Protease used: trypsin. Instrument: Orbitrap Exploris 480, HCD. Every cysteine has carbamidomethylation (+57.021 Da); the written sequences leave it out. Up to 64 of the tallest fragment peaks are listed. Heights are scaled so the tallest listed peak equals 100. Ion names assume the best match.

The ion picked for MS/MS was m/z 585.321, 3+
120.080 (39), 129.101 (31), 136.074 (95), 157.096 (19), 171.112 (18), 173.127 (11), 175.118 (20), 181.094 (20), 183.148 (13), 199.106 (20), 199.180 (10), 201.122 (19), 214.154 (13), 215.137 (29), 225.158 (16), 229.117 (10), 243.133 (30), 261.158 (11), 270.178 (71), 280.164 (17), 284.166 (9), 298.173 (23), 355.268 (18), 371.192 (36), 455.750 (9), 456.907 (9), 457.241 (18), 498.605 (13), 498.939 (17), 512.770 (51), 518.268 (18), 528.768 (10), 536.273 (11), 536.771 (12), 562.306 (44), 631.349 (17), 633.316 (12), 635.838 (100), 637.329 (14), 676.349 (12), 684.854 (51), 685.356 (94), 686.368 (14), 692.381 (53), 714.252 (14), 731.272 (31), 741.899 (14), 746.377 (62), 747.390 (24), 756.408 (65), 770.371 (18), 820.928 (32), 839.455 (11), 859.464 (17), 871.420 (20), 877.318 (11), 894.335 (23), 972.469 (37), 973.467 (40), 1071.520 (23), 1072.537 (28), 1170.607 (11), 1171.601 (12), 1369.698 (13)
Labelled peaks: 175.118 = y1+, 839.455 = y7+, 455.750 = y8++, 512.770 = y9++, 562.306 = y10++, 635.838 = y11++, 692.381 = y12++, 756.408 = y13++, 820.928 = y14++, 243.133 = b2+, 371.192 = b3+, 631.349 = b5+, 741.899 = b13++, 215.137 = a2+, 120.080 = imm. F
ID: IEQIFVNAPAGWRPR
Estimated confidence: 99%
Mods: none | Chemical formula: C81H124N24O20 | Observed mass: 1752.941 Da | Residues the ladder does not order: P9-R13
Probable co-eluting peptide: VGLLPTVVTTHEDITR (3+, m/z 584.33): 157.096 = b2+, 270.178 = b3+, 633.316 = y5+, 770.371 = y6+, 871.420 = y7+, 972.469 = y8+, 1170.607 = y10+